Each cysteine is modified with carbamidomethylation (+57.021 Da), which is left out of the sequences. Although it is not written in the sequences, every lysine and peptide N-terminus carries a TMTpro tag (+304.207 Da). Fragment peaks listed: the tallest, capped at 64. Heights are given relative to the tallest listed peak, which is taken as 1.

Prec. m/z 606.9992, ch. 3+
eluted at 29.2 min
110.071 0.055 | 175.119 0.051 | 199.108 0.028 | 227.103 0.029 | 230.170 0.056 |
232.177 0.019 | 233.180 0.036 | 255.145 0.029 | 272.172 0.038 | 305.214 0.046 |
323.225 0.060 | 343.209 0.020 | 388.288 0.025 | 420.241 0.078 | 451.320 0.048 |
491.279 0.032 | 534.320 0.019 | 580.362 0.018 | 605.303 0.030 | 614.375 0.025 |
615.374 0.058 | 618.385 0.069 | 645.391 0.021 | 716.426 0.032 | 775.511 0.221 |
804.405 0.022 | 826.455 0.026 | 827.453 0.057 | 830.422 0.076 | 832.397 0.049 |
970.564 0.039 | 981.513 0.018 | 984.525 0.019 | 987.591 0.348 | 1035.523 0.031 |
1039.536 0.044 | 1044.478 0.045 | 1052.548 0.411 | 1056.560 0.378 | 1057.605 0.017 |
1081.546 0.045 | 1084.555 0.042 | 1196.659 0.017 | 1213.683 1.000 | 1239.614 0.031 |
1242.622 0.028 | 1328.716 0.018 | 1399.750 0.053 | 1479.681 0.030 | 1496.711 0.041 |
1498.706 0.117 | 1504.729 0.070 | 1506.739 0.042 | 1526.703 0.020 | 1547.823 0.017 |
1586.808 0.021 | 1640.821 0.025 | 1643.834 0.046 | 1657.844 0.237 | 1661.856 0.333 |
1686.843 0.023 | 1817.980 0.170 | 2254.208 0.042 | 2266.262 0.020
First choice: DADPEPDKAPR, very high
Chemical formula: C66[13C]14H129N17[15N]4O26
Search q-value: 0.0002
Species: Rattus norvegicus
Measured neutral mass: 1817.976 Da
Residues the ladder does not order: P4-E5, P6-D7
Ions assigned: 175.12 y1, 255.15 y2-NH3, 272.17 y2, 305.21 cleaved tag, 343.21 y3, 420.24 b1, 491.28 b2, 645.39 internal PDK, 716.43 internal PDKA, 775.51 y4, 804.41 a5, 832.40 b5, 970.56 y6-NH3, 987.59 y6, 1044.48 b7, 1196.66 y8-NH3, 1213.68 y8, 1328.72 y9, 1399.75 y10, 1547.82 b9

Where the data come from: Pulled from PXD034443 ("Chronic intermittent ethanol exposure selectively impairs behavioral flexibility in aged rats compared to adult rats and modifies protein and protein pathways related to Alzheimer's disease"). The specimen is from Rattus norvegicus. Sample details: material: hippocampus; time: aged (70 weeks old at start); tmt mix: ethanol gavage and water gavage rats; fraction: 10. Proteolytic enzyme: trypsin. Source instrument: Q Exactive HF.